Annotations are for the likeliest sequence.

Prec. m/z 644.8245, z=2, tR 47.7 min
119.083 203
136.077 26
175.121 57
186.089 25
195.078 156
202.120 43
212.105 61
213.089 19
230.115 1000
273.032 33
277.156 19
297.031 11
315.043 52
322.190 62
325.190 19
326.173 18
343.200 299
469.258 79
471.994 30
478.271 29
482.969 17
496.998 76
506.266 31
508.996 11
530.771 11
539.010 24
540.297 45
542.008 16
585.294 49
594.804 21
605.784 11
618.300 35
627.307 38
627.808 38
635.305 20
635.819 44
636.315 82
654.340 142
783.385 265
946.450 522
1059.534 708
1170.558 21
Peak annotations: 175.121 = y1, 322.190 = y2, 469.258 = y3, 540.297 = y4, 654.340 = y5, 783.385 = y6, 946.450 = y7, 1059.534 = y8, 230.115 = b2, 343.200 = b3, 506.266 = b4, 635.305 = b5, 1170.558 = y9-NH3, 585.294 = y9-H2O^2+, 212.105 = b2-H2O, 213.089 = b2-NH3, 325.190 = b3-H2O, 326.173 = b3-NH3, 202.120 = a2, 478.271 = a4, 635.819 = precursor-H2O^2+, 636.315 = precursor-NH3^2+, 186.089 = int. NA, 277.156 = int. LY, 136.077 = imm(Y)
First choice: TQLYENAFFR
Confidence: almost certain, 99%
Precursor error: +7.5 ppm | Bond coverage: 8 of 9 | Protein match: Plasma kallikrein (KLKB1, P03952) | Residues: 23-32 | Protein's organism: Homo sapiens

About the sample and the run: The sample analysed here came from Homo sapiens. The fragmentation method was HCD.